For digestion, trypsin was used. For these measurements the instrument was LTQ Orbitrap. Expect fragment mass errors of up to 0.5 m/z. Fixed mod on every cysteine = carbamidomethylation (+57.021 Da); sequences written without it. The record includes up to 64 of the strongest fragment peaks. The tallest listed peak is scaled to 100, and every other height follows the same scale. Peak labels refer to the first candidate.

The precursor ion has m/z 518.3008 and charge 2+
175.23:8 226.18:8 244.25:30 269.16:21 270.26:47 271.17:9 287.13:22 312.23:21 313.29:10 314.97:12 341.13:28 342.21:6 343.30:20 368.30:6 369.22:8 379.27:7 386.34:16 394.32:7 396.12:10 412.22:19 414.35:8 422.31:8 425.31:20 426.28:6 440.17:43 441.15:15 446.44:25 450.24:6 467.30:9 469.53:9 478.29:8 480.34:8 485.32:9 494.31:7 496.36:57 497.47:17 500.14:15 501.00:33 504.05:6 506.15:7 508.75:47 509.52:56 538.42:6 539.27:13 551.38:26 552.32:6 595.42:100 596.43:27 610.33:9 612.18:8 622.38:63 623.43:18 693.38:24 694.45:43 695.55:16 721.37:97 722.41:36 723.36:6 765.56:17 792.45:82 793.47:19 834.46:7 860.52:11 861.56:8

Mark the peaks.
y2 +PK (244.25); y3 +V (343.30); y4 +H (480.34); y5 +A (551.38); y6 +A (622.38); y7 +V (721.37); y8 +I (834.46); y9²⁺ +G (446.44); b5 (414.35); b6 +A (485.32); b8 +AH (693.38); b9 +V (792.45); y2-H2O (226.18); b6-H2O (467.30); b7-H2O (538.42); a4 (287.13); p-H2O²⁺ (509.52); y5 M+1 (552.32); y6 M+1 (623.43); y7 M+1 (722.41); b9 M+1 (793.47)

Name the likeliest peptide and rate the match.
* GSGIVAAHVPK (confidence 0.90)
* VAVAAPSPAPR (confidence 0.05)
Different peptides fit this precursor.